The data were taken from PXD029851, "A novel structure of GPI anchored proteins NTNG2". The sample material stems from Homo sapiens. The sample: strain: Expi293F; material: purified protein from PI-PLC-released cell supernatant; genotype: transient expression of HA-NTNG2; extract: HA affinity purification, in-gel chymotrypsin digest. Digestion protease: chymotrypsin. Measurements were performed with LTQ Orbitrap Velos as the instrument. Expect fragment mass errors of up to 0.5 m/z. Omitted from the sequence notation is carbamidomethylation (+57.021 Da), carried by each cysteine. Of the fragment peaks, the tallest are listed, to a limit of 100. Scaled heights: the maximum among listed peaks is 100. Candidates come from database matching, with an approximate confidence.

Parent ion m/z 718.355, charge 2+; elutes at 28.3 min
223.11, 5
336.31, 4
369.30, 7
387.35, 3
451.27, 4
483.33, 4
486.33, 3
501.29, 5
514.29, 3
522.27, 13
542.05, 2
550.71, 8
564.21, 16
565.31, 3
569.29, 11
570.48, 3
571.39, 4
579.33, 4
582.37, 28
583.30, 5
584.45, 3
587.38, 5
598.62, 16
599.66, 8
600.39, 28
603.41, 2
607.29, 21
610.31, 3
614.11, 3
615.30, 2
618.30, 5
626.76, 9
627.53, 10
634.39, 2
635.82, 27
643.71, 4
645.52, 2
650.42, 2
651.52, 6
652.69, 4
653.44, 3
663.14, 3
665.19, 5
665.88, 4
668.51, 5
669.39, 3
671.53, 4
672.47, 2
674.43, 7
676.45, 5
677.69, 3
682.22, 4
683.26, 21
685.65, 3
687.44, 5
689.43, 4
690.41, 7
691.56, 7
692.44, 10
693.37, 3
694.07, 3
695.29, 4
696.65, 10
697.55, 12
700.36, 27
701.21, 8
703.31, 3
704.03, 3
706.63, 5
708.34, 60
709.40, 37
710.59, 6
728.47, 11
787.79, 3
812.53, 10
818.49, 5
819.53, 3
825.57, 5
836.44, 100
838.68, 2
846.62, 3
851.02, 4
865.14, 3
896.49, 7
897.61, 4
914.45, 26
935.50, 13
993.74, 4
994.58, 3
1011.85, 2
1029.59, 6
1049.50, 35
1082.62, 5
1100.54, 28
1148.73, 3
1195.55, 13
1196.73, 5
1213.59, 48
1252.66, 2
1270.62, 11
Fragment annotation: y(2) (223.11), y(3) (336.31), b(4)-H2O (369.30), b(4) (387.35), b(5)-H2O (483.33), b(5) (501.29), y(5) (522.27), b(6)-H2O (582.37), b(6) (600.39), y(7)-H2O (690.41), y(7) (708.34), b(7) (728.47), y(8) (836.44), b(9)-H2O (896.49), b(9)-H2O iso1 (897.61), b(9) (914.45), y(9) (935.50), b(10) (1029.59), y(10) (1049.50), b(11)-H2O (1082.62), b(11) (1100.54), b(12)-H2O (1195.55), b(12) (1213.59), b(13)-H2O (1252.66), b(13) (1270.62)
Likeliest peptide: SISVNVQGEDALGF
Match confidence: high
Monoisotopic mass: 1434.6991 Da; Intensity explained: 50%; Backbone bonds with an ion: 9 of 13; Protein match: Galectin-3-binding protein (LGALS3BP, Q08380); Protein's organism: Homo sapiens; Precursor neutral mass: 1434.695 Da; Order not fixed by the main ion series: S1-V4, G8-E9